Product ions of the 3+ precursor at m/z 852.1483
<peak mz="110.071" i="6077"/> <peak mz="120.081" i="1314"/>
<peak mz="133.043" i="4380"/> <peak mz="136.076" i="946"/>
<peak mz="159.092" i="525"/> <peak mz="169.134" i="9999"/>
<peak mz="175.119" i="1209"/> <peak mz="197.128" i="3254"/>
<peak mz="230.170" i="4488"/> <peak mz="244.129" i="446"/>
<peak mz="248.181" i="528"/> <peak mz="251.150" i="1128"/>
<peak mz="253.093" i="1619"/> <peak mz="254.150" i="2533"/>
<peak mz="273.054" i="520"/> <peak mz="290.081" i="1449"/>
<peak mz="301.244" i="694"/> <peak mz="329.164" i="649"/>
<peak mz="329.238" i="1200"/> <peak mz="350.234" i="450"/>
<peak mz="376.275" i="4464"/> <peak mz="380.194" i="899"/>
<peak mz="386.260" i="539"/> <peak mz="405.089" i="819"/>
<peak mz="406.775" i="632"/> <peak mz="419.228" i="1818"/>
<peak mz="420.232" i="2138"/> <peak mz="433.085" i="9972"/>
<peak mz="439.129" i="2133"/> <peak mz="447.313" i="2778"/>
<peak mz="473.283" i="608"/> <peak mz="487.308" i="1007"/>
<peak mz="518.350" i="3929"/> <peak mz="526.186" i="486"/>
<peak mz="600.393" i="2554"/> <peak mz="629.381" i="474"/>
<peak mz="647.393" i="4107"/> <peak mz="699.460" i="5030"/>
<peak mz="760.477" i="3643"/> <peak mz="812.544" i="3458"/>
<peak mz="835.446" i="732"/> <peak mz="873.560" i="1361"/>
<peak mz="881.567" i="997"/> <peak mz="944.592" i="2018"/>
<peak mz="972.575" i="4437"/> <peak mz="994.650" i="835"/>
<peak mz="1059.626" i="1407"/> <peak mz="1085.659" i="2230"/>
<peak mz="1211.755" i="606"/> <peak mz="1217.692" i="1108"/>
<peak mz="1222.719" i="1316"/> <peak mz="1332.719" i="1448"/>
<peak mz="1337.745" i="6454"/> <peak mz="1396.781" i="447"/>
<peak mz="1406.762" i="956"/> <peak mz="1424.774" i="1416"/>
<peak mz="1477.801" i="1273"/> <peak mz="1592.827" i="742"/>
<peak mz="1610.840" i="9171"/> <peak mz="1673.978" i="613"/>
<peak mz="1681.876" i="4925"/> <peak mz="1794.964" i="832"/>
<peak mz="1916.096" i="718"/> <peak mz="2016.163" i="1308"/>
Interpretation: [TMT6plex]-VGTLVLC[Carbamidomethyl]LHDSADALLEAAK[TMT6plex] (prob. 99%)
Mods: a TMT 6/10/11-plex tag on the N-terminus, carbamidomethylation on C7 and a TMT 6/10/11-plex tag on K20; Calculated monoisotopic mass: 2553.4242 Da; Share of listed intensity explained: 65%; Bonds covered: 19 of 19; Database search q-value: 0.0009; Protein: Ceramide synthase 6 (CERS6, Q6ZMG9); Location: 230-249; Species: Homo sapiens; Measured neutral mass: 2553.423 Da
Peaks accounted for:
<peak mz="110.071" i="6077"/> [H immonium] <peak mz="120.081" i="1314"/> [none]
<peak mz="133.043" i="4380"/> [C(cam) immonium] <peak mz="136.076" i="946"/> [none]
<peak mz="159.092" i="525"/> [none] <peak mz="169.134" i="9999"/> [none]
<peak mz="175.119" i="1209"/> [none] <peak mz="197.128" i="3254"/> [none]
<peak mz="230.170" i="4488"/> [tag ion] <peak mz="244.129" i="446"/> [none]
<peak mz="248.181" i="528"/> [none] <peak mz="251.150" i="1128"/> [internal LH]
<peak mz="253.093" i="1619"/> [internal HD] <peak mz="254.150" i="2533"/> [none]
<peak mz="273.054" i="520"/> [none] <peak mz="290.081" i="1449"/> [none]
<peak mz="301.244" i="694"/> [a1] <peak mz="329.164" i="649"/> [none]
<peak mz="329.238" i="1200"/> [b1] <peak mz="350.234" i="450"/> [none]
<peak mz="376.275" i="4464"/> [y1] <peak mz="380.194" i="899"/> [none]
<peak mz="386.260" i="539"/> [b2] <peak mz="405.089" i="819"/> [none]
<peak mz="406.775" i="632"/> [none] <peak mz="419.228" i="1818"/> [none]
<peak mz="420.232" i="2138"/> [none] <peak mz="433.085" i="9972"/> [none]
<peak mz="439.129" i="2133"/> [none] <peak mz="447.313" i="2778"/> [y2]
<peak mz="473.283" i="608"/> [none] <peak mz="487.308" i="1007"/> [b3]
<peak mz="518.350" i="3929"/> [y3] <peak mz="526.186" i="486"/> [none]
<peak mz="600.393" i="2554"/> [b4] <peak mz="629.381" i="474"/> [y4-H2O]
<peak mz="647.393" i="4107"/> [y4] <peak mz="699.460" i="5030"/> [b5]
<peak mz="760.477" i="3643"/> [y5] <peak mz="812.544" i="3458"/> [b6]
<peak mz="835.446" i="732"/> [none] <peak mz="873.560" i="1361"/> [y6]
<peak mz="881.567" i="997"/> [none] <peak mz="944.592" i="2018"/> [y7]
<peak mz="972.575" i="4437"/> [b7] <peak mz="994.650" i="835"/> [none]
<peak mz="1059.626" i="1407"/> [y8] <peak mz="1085.659" i="2230"/> [b8]
<peak mz="1211.755" i="606"/> [none] <peak mz="1217.692" i="1108"/> [y10]
<peak mz="1222.719" i="1316"/> [b9] <peak mz="1332.719" i="1448"/> [y11]
<peak mz="1337.745" i="6454"/> [b10] <peak mz="1396.781" i="447"/> [a11]
<peak mz="1406.762" i="956"/> [b11-H2O] <peak mz="1424.774" i="1416"/> [b11]
<peak mz="1477.801" i="1273"/> [b12-H2O] <peak mz="1592.827" i="742"/> [b13-H2O]
<peak mz="1610.840" i="9171"/> [b13] <peak mz="1673.978" i="613"/> [none]
<peak mz="1681.876" i="4925"/> [b14] <peak mz="1794.964" i="832"/> [b15]
<peak mz="1916.096" i="718"/> [none] <peak mz="2016.163" i="1308"/> [none]

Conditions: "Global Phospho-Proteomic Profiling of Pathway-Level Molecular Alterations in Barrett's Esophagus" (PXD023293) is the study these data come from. The sample under study is from Homo sapiens. Recorded for this sample: material: esophageal biopsy; multiplexed: Barrett's esophagus, paired adjacent normal and non-Barrett's control biopsies. Proteins were cut into peptides with trypsin. The instrument was Q Exactive HF-X. Charge deconvolution was applied to those fragments whose charge was readable.